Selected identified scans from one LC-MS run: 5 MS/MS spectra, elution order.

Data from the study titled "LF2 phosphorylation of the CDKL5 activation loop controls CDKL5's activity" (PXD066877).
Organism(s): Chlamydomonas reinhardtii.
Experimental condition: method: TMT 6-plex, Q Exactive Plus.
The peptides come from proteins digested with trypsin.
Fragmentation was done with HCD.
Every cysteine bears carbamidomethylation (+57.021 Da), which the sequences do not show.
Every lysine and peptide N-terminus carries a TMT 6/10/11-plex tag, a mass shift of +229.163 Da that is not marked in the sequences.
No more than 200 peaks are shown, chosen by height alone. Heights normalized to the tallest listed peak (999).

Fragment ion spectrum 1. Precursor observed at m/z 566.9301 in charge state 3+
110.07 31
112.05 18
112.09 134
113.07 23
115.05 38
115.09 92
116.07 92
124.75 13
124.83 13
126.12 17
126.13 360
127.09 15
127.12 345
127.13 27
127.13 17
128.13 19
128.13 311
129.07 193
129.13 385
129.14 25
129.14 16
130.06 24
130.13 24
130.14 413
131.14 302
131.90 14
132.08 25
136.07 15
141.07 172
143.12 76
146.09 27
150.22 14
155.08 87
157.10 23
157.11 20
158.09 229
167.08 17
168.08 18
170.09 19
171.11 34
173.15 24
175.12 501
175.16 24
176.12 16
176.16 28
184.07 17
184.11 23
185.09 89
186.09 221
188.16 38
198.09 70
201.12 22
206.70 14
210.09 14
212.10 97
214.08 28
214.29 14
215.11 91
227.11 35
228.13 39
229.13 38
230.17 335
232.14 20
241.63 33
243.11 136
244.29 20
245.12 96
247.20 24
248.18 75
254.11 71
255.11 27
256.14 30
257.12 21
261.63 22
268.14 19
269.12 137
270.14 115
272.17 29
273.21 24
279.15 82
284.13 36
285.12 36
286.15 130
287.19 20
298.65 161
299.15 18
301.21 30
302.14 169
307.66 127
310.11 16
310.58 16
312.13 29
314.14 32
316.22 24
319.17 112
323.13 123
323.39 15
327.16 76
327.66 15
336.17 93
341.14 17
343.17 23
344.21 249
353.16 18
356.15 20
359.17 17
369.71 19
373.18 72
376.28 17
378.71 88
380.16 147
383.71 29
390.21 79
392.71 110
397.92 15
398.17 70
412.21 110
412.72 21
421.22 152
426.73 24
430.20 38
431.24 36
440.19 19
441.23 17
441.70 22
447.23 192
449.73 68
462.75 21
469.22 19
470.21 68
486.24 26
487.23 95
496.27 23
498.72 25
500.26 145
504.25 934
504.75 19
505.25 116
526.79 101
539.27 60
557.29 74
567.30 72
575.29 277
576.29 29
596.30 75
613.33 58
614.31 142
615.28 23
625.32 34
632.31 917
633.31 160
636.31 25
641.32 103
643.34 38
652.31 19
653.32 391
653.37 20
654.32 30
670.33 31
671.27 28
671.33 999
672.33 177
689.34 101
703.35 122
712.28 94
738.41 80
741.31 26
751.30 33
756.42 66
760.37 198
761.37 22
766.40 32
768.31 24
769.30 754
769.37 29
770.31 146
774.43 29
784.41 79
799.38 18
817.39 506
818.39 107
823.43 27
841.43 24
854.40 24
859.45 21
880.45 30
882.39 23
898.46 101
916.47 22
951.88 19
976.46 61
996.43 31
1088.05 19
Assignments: y1+ at 175.12, y3+ at 319.17, y4+ at 390.21, y5+ at 447.23, y6+ at 504.25, y7+ at 575.29, y8+ at 632.31, y9+ at 703.35, y10+ at 760.37, y11+ at 817.39, b1+ at 344.21, b2+ at 431.24, b5+ at 712.28, b6+ at 769.30, b7+ at 882.39, b9+ at 996.43, y1-H2O+ at 157.11, y1-NH3+ at 158.09, y2-NH3+ at 245.12, y3-NH3+ at 302.14, y4-NH3+ at 373.18, y5-NH3+ at 430.20, y5-H2O++ at 215.11, y6-H2O+ at 486.24, y6-NH3+ at 487.23, y8-NH3+ at 615.28, y9-H2O++ at 343.17, y11-H2O+ at 799.38, b3-H3PO4+ at 500.26, b4-H3PO4+ at 557.29, b5-H3PO4+ at 614.31, b6-H3PO4+ at 671.33, b6-H2O+ at 751.30, b7-H3PO4+ at 784.41, b8-H3PO4+ at 841.43, b9-H3PO4+ at 898.46, a1+ at 316.22, a6+ at 741.31, a7+ at 854.40, int GG at 115.05, int GA at 129.07, int GL-CO at 143.12, int GL at 171.11, int GGA at 186.09, int GGL at 228.13, int GGAG at 243.11, int GAGA at 257.12, immonium R-NH3 at 112.09, whole tag at 230.17, reporter at 126.12, reporter at 126.13, reporter at 127.12, reporter at 127.13, reporter at 127.13, reporter at 128.13, reporter at 128.13, reporter at 129.13, reporter at 129.14, reporter at 129.14, reporter at 130.13, reporter at 130.14, reporter at 131.14, y1+ 13C at 176.12, y6+ 13C at 505.25, y7+ 13C at 576.29, y8+ 13C at 633.31, b6-H3PO4+ 13C at 672.33, y10+ 13C at 761.37, b6+ 13C at 770.31, y11+ 13C at 818.39
Ranking: {"NSS[Phospho]GGGLGGAGAGGAGSR": 0.90, "NS[Phospho]SGGGLGGAGAGGAGSR": 0.05}
Explained intensity: 67%

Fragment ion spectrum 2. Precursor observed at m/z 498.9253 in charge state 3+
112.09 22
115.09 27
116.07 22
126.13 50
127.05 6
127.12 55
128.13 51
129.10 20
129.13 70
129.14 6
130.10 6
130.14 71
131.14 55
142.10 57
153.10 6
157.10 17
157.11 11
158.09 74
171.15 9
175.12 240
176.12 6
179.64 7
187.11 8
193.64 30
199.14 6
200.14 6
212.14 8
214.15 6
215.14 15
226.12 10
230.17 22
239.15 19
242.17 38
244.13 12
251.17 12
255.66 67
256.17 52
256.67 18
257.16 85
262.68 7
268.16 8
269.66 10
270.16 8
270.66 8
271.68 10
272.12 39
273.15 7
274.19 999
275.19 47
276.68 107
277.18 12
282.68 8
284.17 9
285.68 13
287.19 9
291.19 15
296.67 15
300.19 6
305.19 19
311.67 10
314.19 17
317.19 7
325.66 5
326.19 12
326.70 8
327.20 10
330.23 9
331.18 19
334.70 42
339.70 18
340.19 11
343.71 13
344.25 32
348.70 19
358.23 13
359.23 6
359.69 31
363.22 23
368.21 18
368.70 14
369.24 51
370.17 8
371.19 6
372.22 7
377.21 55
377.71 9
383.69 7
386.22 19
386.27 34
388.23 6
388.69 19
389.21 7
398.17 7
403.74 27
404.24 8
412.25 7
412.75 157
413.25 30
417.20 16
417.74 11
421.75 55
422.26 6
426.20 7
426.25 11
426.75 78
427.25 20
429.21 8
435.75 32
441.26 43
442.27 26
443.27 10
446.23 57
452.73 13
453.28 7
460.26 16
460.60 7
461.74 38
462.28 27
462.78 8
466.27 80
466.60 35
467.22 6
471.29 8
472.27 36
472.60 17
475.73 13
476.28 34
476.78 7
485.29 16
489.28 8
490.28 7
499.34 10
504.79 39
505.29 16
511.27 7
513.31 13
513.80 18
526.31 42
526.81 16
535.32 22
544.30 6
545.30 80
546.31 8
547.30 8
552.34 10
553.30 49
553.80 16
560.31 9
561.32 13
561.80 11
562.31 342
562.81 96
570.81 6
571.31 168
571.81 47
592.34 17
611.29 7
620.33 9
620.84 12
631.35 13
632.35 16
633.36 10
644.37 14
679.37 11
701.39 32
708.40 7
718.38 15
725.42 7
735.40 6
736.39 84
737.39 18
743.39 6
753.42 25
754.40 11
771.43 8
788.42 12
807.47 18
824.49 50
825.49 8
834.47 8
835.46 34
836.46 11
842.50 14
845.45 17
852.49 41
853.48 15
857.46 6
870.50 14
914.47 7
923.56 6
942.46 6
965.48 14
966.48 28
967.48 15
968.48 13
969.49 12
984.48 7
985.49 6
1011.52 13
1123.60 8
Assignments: y1+ at 175.12, y2+ at 274.19, y3+ at 389.21, y4+ at 446.23, y5+ at 545.30, y5++ at 273.15, y6+ at 644.37, y7+ at 701.39, y8+ at 788.42, y9+ at 845.45, b1+ at 386.27, b1++ at 193.64, b2++ at 242.17, b3++ at 325.66, b6++ at 426.20, b7++ at 475.73, b10++ at 611.29, y1-H2O+ at 157.11, y1-NH3+ at 158.09, y2-NH3+ at 257.16, y4-NH3+ at 429.21, y10-H3PO4+ at 914.47, y11-H3PO4+ at 1011.52, b3-H3PO4+ at 552.34, b3-H3PO4++ at 276.68, b4-H3PO4++ at 305.19, b5-H3PO4++ at 348.70, b5-H2O++ at 388.69, b6-H3PO4+ at 753.42, b6-H3PO4++ at 377.21, b6-H2O++ at 417.20, b7-H3PO4+ at 852.49, b7-H3PO4++ at 426.75, b7-NH3++ at 467.22, b8-H3PO4++ at 476.28, b9-H3PO4++ at 504.79, b10-H3PO4+ at 1123.60, b10-H3PO4++ at 562.31, p-H3PO4+++ at 466.27, int GV-CO at 129.10, int GV at 157.10, int VV-CO at 171.15, int VV at 199.14, int SGV-H2O at 226.12, int SGV at 244.13, int GVV at 256.17, int VGD at 272.12, int VVGD at 371.19, immonium R-NH3 at 112.09, whole tag at 230.17, reporter at 126.13, reporter at 127.12, reporter at 128.13, reporter at 129.13, reporter at 129.14, reporter at 130.14, reporter at 131.14, y1+ 13C at 176.12, y2+ 13C at 275.19, b3-H3PO4++ 13C at 277.18, b6-H3PO4++ 13C at 377.71, b7-H3PO4++ 13C at 427.25, p-H3PO4+++ 13C at 466.60, b8-H3PO4++ 13C at 476.78, b9-H3PO4++ 13C at 505.29, y5+ 13C at 546.31, b10-H3PO4++ 13C at 562.81
Ranking: {"RPS[Phospho]GSGVVGDVR": 0.98}
Explained intensity: 59%

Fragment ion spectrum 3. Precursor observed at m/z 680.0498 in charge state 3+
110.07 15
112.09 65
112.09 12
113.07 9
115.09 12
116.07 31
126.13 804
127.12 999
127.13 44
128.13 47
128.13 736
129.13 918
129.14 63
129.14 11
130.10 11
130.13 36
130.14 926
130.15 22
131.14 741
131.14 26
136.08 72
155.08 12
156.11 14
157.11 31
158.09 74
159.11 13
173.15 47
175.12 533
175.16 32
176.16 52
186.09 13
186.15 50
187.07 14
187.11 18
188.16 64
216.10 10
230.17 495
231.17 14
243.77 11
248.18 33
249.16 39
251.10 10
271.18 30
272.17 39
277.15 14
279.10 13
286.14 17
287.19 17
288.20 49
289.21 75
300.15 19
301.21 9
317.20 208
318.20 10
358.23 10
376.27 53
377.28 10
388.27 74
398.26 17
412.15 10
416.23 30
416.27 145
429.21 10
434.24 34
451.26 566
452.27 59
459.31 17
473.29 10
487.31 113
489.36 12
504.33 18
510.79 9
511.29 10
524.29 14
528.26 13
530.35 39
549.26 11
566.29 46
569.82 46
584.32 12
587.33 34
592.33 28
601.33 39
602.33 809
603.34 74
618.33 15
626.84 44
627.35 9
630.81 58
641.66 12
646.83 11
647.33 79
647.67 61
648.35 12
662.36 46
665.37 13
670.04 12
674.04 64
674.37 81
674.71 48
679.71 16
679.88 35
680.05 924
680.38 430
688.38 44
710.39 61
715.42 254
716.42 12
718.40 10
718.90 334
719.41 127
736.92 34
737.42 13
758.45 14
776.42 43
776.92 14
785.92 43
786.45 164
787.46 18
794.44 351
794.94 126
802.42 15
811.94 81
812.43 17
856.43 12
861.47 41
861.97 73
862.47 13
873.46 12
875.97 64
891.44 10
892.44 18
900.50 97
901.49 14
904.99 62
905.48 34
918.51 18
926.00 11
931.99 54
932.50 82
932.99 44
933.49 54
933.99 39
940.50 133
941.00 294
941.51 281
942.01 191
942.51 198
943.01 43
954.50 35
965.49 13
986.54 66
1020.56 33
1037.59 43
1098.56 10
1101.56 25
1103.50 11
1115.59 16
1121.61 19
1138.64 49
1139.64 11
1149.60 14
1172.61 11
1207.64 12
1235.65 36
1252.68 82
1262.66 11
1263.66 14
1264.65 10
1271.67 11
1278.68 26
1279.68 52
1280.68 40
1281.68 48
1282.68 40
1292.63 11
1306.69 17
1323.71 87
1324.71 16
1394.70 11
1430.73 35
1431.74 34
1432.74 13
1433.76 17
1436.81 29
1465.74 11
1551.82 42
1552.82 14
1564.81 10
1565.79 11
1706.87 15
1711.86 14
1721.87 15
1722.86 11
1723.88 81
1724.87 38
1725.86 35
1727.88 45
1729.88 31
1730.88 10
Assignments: y1+ at 175.12, y2+ at 288.20, y3+ at 451.26, y4+ at 566.29, y6+ at 1037.59, y7+ at 1138.64, y7++ at 569.82, y8+ at 1252.68, y8++ at 626.84, y9+ at 1323.71, y9++ at 662.36, y10+ at 1436.81, y10++ at 718.90, y11+ at 1551.82, y11++ at 776.42, y12++ at 811.94, y13++ at 861.47, b1+ at 317.20, b2+ at 416.27, b3+ at 487.31, b4+ at 602.33, b5+ at 715.42, b6+ at 786.45, b7+ at 900.50, b9+ at 1115.59, b10++ at 736.92, b11++ at 794.44, b12++ at 875.97, y1-H2O+ at 157.11, y1-NH3+ at 158.09, y2-NH3+ at 271.18, y3-NH3+ at 434.24, y4-NH3+ at 549.26, y6-NH3+ at 1020.56, y6-NH3++ at 510.79, y7-NH3+ at 1121.61, y8-NH3+ at 1235.65, y8-NH3++ at 618.33, y9-NH3+ at 1306.69, y10-NH3++ at 710.39, b2-H2O+ at 398.26, b4-H2O+ at 584.32, b9-NH3+ at 1098.56, b11-NH3++ at 785.92, a1+ at 289.21, a2+ at 388.27, a3+ at 459.31, p-H2O+++ at 674.04, p+++ at 680.05, int AN at 186.09, int AD at 187.07, int NT at 216.10, int YL-CO at 249.16, int DY-CO at 251.10, int YL at 277.15, int DY at 279.10, int VAD at 286.14, int ADL at 300.15, int KD at 473.29, int NKD at 587.33, int TNKD at 688.38, immonium R-NH3 at 112.09, immonium Y at 136.08, whole tag at 230.17, reporter at 126.13, reporter at 127.12, reporter at 127.13, reporter at 128.13, reporter at 128.13, reporter at 129.13, reporter at 129.14, reporter at 129.14, reporter at 130.13, reporter at 130.14, reporter at 130.15, reporter at 131.14, reporter at 131.14, whole tag 13C at 231.17, b1+ 13C at 318.20, y3+ 13C at 452.27, y6-NH3++ 13C at 511.29, b4+ 13C at 603.34, y8++ 13C at 627.35, p+++ 13C at 680.38, b5+ 13C at 716.42, y10++ 13C at 719.41, b10++ 13C at 737.42, y11++ 13C at 776.92, b6+ 13C at 787.46, b11++ 13C at 794.94, y12++ 13C at 812.43, y13++ 13C at 861.97, y13++ 13C2 at 862.47, b7+ 13C at 901.49, y7+ 13C at 1139.64, y9+ 13C at 1324.71, y11+ 13C at 1552.82
Ranking: {"SVADLANTNKDYLR": 0.99}
Explained intensity: 78%

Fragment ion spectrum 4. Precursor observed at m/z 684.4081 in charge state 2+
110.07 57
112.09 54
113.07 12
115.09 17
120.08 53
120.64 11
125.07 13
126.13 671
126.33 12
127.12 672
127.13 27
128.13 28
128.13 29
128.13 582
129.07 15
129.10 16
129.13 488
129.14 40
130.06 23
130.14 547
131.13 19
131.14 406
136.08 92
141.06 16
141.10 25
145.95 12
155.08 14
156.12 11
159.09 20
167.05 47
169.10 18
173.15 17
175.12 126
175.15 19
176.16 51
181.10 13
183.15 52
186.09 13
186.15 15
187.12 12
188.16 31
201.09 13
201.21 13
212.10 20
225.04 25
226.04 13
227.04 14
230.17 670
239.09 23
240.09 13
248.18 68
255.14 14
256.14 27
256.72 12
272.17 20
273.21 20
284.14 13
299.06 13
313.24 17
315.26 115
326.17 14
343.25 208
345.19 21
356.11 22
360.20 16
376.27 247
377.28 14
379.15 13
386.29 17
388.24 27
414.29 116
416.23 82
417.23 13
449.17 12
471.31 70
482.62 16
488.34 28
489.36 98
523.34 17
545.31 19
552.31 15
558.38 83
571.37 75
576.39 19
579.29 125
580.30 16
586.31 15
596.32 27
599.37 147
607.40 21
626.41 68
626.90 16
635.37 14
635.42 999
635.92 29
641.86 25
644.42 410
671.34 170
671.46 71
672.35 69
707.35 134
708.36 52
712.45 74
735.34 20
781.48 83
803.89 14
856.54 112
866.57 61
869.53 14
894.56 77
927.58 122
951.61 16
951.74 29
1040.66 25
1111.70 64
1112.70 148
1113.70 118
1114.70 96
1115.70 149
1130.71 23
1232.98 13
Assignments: y1+ at 376.27, y2+ at 489.36, b1+ at 343.25, b2+ at 414.29, b3+ at 471.31, b4+ at 599.37, b5+ at 712.45, y3-H3PO4+ at 558.38, y4-H3PO4+ at 671.46, y6-H3PO4+ at 856.54, y7-H3PO4+ at 927.58, b6-H3PO4+ at 781.48, b7-H3PO4+ at 894.56, a1+ at 315.26, a2+ at 386.29, a4+ at 571.37, p-H3PO4++ at 635.42, int AG at 129.07, int GQ at 186.09, whole tag at 230.17, reporter at 126.13, reporter at 127.12, reporter at 127.13, reporter at 128.13, reporter at 128.13, reporter at 128.13, reporter at 129.13, reporter at 129.14, reporter at 130.14, reporter at 131.13, reporter at 131.14, y1+ 13C at 377.28, p-H3PO4++ 13C at 635.92
Ranking: {"LAGQLS[Phospho]IK": 0.99}
Explained intensity: 67%

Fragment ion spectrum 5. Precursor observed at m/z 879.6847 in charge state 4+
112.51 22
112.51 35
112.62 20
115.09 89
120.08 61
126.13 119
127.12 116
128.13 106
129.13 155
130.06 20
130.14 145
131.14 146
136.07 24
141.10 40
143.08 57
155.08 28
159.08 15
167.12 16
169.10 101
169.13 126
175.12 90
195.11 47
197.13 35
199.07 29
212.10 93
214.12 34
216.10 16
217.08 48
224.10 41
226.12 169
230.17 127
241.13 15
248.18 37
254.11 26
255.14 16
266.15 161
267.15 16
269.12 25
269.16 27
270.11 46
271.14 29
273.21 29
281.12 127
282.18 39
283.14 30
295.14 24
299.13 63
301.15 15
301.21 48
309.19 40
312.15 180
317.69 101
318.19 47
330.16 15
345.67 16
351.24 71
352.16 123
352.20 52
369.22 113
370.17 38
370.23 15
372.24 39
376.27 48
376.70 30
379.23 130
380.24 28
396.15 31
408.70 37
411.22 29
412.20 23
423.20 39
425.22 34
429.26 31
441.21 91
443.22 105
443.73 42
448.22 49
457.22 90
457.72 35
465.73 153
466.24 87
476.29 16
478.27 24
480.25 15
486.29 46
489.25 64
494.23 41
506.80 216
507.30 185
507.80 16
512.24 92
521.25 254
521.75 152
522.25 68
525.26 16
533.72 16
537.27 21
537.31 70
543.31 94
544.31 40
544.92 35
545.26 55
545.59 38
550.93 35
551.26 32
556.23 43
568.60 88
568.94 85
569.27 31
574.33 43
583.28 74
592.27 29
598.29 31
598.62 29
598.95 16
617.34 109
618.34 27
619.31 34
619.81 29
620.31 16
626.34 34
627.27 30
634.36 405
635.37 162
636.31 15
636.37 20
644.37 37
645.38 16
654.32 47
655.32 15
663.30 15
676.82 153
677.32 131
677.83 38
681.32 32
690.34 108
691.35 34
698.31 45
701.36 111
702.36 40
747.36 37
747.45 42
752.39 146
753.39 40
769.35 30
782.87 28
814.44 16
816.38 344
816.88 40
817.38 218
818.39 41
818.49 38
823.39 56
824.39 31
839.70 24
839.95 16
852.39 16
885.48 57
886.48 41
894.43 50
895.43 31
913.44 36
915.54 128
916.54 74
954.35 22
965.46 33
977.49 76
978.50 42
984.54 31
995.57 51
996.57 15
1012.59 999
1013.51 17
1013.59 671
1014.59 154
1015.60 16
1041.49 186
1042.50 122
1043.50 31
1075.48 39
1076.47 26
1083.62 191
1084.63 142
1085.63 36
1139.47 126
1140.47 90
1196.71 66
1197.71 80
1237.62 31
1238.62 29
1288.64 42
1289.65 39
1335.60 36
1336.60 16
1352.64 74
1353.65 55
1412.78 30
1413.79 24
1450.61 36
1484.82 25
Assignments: y1+ at 175.12, y3+ at 369.22, y5+ at 537.31, y5++ at 269.16, y6+ at 634.36, y6++ at 317.69, y7+ at 747.45, y8+ at 818.49, y9+ at 915.54, y10+ at 1012.59, y10++ at 506.80, y11+ at 1083.62, y12+ at 1196.71, y14+ at 1412.78, b1+ at 301.21, b2+ at 372.24, b3+ at 429.26, b4+ at 486.29, b5+ at 543.31, b6+ at 690.34, b7+ at 747.36, b10+ at 1139.47, b12+ at 1335.60, b13+ at 1450.61, y2-NH3+ at 255.14, y3-NH3+ at 352.20, y6-NH3+ at 617.34, y10-NH3+ at 995.57, b6-CH4SO+ at 626.34, b8-H3PO4+ at 816.38, b9-H3PO4+ at 913.44, b10-H3PO4+ at 1041.49, b10-CH4SO+ at 1075.48, b12-H3PO4+ at 1237.62, b13-H3PO4+ at 1352.64, a1+ at 273.21, int AA-CO at 115.09, int AP-CO at 141.10, int AA at 143.08, int PG at 155.08, int SA at 159.08, int PP-CO at 167.12, int AP at 169.10, int PV-CO at 169.13, int PP at 195.11, int PV at 197.13, int SE-H2O at 199.07, int PGG at 212.10, int AAA at 214.12, int GSA at 216.10, int SE at 217.08, int PQ at 226.12, int APP at 266.15, int DPG at 270.11, int LAP at 282.18, int PGGS at 299.13, int SAAA at 301.15, int PVD at 312.15, int SEL at 330.16, int PGGSA at 370.17, int LAPP at 379.23, int ELAP at 411.22, int PGGSAA at 441.21, int PPALP at 476.29, whole tag at 230.17, reporter at 126.13, reporter at 127.12, reporter at 128.13, reporter at 129.13, reporter at 130.14, reporter at 131.14, int APP 13C at 267.15, y6++ 13C at 318.19, y3+ 13C at 370.23, int LAPP 13C at 380.24, y10++ 13C at 507.30, y10++ 13C2 at 507.80, b5+ 13C at 544.31, y6-NH3+ 13C at 618.34, y6+ 13C at 635.37, y6+ 13C2 at 636.37, b6+ 13C at 691.35, b8-H3PO4+ 13C at 817.38, b8-H3PO4+ 13C2 at 818.39, y9+ 13C at 916.54, y10-NH3+ 13C at 996.57, y10+ 13C at 1013.59, y10+ 13C2 at 1014.59, y10+ 13C3 at 1015.60, b10-H3PO4+ 13C at 1042.50, b10-H3PO4+ 13C2 at 1043.50, b10-CH4SO+ 13C at 1076.47, y11+ 13C at 1084.63, y11+ 13C2 at 1085.63, b10+ 13C at 1140.47, y12+ 13C at 1197.71, b12-H3PO4+ 13C at 1238.62, b12+ 13C at 1336.60, b13-H3PO4+ 13C at 1353.65, y14+ 13C at 1413.79
Ranking: {"AAGGGM[Oxidation]GS[Phospho]PQPVDPGGSAAAAASELAPPALPPAPPR": 0.99}
Explained intensity: 66%